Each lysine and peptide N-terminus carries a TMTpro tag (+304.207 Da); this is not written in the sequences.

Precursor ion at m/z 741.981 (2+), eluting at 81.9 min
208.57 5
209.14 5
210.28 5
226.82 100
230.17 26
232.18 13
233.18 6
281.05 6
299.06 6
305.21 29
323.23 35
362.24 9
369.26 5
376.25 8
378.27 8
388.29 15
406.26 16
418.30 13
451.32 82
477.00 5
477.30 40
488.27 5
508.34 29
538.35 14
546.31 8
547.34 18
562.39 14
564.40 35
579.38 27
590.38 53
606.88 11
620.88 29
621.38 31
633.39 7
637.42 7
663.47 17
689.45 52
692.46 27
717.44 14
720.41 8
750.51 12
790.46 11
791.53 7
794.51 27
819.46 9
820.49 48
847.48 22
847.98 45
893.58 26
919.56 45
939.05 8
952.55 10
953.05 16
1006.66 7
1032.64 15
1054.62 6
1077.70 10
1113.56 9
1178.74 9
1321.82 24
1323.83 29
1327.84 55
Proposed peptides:
1. TAIVMVLK: confident, 99%
Explained intensity: 41%
Peak annotations: 305.21 intact tag; 378.27 a1; 406.26 b1; 451.32 y1; 477.30 b2; 562.39 a3; 564.40 y2; 590.38 b3; 663.47 y3; 689.45 b4; 794.51 y4; 820.49 b5; 893.58 y5; 919.56 b6; 1006.66 y6; 1032.64 b7; 1077.70 y7

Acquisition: Proteins were cut into peptides with trypsin. Instrument | Orbitrap Fusion Lumos.